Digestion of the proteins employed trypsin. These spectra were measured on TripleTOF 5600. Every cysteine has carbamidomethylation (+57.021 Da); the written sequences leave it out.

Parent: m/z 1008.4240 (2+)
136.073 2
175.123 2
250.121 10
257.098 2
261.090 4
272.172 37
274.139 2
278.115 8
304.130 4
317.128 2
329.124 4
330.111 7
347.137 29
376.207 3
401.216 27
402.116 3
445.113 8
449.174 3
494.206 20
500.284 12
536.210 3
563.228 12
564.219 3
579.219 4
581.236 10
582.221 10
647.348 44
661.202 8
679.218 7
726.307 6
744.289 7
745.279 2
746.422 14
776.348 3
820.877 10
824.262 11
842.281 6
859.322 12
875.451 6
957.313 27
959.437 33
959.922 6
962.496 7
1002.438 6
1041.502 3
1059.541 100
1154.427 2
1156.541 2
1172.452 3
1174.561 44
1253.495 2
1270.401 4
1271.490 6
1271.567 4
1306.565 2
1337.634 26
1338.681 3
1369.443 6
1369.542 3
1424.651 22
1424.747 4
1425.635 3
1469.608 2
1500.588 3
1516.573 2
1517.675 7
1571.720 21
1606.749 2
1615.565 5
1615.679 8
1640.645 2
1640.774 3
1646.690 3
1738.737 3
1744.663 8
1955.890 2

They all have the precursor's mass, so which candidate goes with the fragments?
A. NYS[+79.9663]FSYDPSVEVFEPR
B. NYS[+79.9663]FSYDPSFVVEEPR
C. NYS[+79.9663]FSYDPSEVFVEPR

C; NYS[+79.9663]FSYDPSEVFVEPR.

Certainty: near certain, 99%
Fragment annotation: 136.073 imm. Y, 250.121 a2, 261.090 b2-NH3, 272.172 y2, 278.115 b2, 347.137 b3-H3PO4, 401.216 y3, 445.113 b3, 494.206 b4-H3PO4, 500.284 y4, 581.236 b5-H3PO4, 647.348 y5, 661.202 b5-H2O, 679.218 b5, 744.289 b6-H3PO4, 746.422 y6, 820.877 y14-H3PO4++, 824.262 b6-H2O, 842.281 b6, 859.322 b7-H3PO4, 875.451 y7, 957.313 b7, 959.437 precursor-H3PO4++, 962.496 y8, 1059.541 y9, 1156.541 y10-H2O, 1172.452 b10-H3PO4, 1174.561 y10, 1337.634 y11, 1424.651 y12, 1516.573 b12, 1517.675 b13-H3PO4, 1571.720 y13, 1640.774 y14-H3PO4, 1646.690 b14-H3PO4, 1738.737 y14, 1744.663 b14